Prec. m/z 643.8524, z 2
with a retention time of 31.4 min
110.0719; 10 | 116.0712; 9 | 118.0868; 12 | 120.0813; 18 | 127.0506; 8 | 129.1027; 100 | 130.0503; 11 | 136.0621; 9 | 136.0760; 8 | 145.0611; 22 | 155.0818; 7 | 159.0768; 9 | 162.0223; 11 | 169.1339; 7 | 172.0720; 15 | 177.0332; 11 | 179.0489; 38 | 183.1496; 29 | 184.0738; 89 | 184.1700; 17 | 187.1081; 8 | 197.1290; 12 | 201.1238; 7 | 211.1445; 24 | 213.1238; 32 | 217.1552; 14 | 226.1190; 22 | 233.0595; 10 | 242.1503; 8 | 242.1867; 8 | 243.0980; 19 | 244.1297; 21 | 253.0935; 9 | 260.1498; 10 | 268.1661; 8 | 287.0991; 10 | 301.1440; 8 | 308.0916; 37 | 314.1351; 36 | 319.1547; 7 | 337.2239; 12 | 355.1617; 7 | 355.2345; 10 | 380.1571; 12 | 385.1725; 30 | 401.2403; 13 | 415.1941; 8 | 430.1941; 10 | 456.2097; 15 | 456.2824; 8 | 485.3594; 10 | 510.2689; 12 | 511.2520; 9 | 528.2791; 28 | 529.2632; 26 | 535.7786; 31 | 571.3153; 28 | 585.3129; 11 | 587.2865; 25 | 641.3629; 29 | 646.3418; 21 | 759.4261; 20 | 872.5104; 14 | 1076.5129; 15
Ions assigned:
b10++: 535.7786
b6+: 641.3629
b5+: 528.2791
y6+: 646.3418
y7+: 759.4261
b2+: 172.0720
y2+: 217.1552
y8+: 872.5104
y1+: 118.0868
b5-H2O+: 510.2689
b11++: 585.3129
int KEGD: 430.1941
b3+: 287.0991
b5-NH3+: 511.2520
b4+: 415.1941
Interpretation: GNDKLIKEGDVV (0.99)
Mods: none | Chemical formula: C55H95N15O20 | Mass error: +1.9 ppm | Matched intensity: 21% | Backbone bonds with an ion: 7 of 11 | Protein's organism: Mus musculus | Residues the ladder does not order: G1-N2, K7-D10

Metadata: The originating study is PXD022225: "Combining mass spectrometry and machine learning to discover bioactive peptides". Sample source (organism): Mus musculus. Heat-stabilized tissue extracted with 0.5% acetic acid or 6 M urea, 10 kDa MWCO filtration, C8 StageTips, no reduction/alkylation; nano-LC C18 160 min gradient on Q Exactive/QE HF, top6 HCD DDA. Prep note: protease digestion skipped. Precursors were fragmented using HCD.